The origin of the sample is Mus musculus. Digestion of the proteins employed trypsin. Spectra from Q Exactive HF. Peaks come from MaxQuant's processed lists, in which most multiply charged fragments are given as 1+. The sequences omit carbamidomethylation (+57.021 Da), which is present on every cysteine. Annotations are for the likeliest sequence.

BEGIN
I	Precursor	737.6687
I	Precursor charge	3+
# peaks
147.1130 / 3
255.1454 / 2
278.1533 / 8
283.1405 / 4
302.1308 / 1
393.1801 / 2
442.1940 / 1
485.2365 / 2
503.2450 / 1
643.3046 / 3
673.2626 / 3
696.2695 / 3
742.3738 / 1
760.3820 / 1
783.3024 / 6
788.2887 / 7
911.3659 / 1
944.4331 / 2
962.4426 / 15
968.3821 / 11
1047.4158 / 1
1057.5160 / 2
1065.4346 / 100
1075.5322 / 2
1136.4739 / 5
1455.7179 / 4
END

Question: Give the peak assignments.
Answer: 147.11 -> y(1) +K | 278.15 -> y(2) +M | 393.18 -> y(3) +D | 696.27 -> y(6) +GMD | 783.30 -> y(7) +S | 911.37 -> y(8) +Q | 968.38 -> y(9) +G | 1065.43 -> y(10) +P | 1136.47 -> y(11) +A | 503.25 -> b(6) | 760.38 -> b(9) +GTV | 962.44 -> b(11) +SD | 1075.53 -> b(12) +L | 1047.42 -> y(10)-H2O | 485.24 -> b(6)-H2O | 643.30 -> b(8)-H2O | 742.37 -> b(9)-H2O | 944.43 -> b(11)-H2O | 1057.52 -> b(12)-H2O | 283.14 -> internal-PGQ

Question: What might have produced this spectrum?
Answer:
  VSGSATGTVSDLAPGQSGMDDMK (99%)

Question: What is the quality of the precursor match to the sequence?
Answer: The mass error is +0.5 ppm, as the calculated m/z is 737.6683.

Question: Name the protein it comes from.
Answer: Pre-mRNA-splicing factor SYF1 (Xab2, Q9DCD2), residues 748 to 770.